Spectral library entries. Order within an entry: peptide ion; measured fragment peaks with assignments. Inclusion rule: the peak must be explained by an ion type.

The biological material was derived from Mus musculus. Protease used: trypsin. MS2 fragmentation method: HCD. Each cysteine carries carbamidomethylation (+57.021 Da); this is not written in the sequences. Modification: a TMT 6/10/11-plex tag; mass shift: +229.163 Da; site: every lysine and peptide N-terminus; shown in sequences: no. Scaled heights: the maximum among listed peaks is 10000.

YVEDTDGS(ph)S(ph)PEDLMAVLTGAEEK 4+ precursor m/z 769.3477
102.055|3176 immonium E
104.053|2611 immonium M
136.076|2864 immonium Y
159.076|1878 internal TG
230.114|1327 internal TGA
230.170|6110 intact tag
342.129|2278 internal PED
376.275|10000 y1
393.234|1487 b1
492.302|1511 b2
505.318|8484 y2
621.344|1800 b3
634.361|5847 y3
705.398|2271 y4
736.372|2013 b4
762.419|6873 y5
837.418|1324 b5
863.467|4775 y6
952.446|2857 b6
976.549|1371 y7
1009.465|2506 b7
How sure: 99%

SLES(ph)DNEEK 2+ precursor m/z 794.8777
230.170|4368 intact tag
317.202|1138 b1
376.276|1471 y1
430.287|570 b2
505.318|493 y2
531.334|363 a3
559.329|830 b3
628.350|369 b4-H3PO4
743.377|1133 b5-H3PO4
745.889|10000 p-H3PO4(2+)
748.404|1115 y4
932.450|438 y6-H3PO4
1115.498|353 b8-H3PO4
1174.571|352 y8-H3PO4
How sure: 99%

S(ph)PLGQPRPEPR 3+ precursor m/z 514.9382
101.071|941 immonium Q
112.087|1182 immonium R-NH3
158.092|723 y1-NH3
175.119|3354 y1
230.170|2942 intact tag
255.145|1394 y2-NH3
272.171|10000 y2
397.168|1421 b1
482.279|2377 p-H3PO4(3+)
498.267|1520 y4
573.822|1792 y10(2+)
587.333|1199 b9-H3PO4(2+)
654.361|740 y5
664.327|526 b4
734.393|1342 y6-NH3
919.469|683 y8-NH3
How sure: 99%

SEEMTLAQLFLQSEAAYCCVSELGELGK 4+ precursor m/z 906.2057
101.071|1969 immonium Q
102.055|1542 immonium E
120.081|4287 immonium F
133.043|1317 immonium C(cam)
136.076|2440 immonium Y
200.103|1531 internal AQ
217.082|887 internal SE
230.170|3115 intact tag
242.150|1139 internal QL
261.159|867 internal LF
313.187|743 internal LAQ
376.275|3274 y1
433.297|10000 y2
546.382|3276 y3
575.286|742 b3
675.426|1230 y4
706.328|779 b4
732.445|5312 y5
789.364|1366 b5-H2O
807.376|3479 b5
845.527|941 y6
920.458|2859 b6
991.500|2139 b7
1061.604|1152 y8
1119.554|2028 b8
1120.554|2048 b8 iso1
1232.630|977 b9
How sure: 99%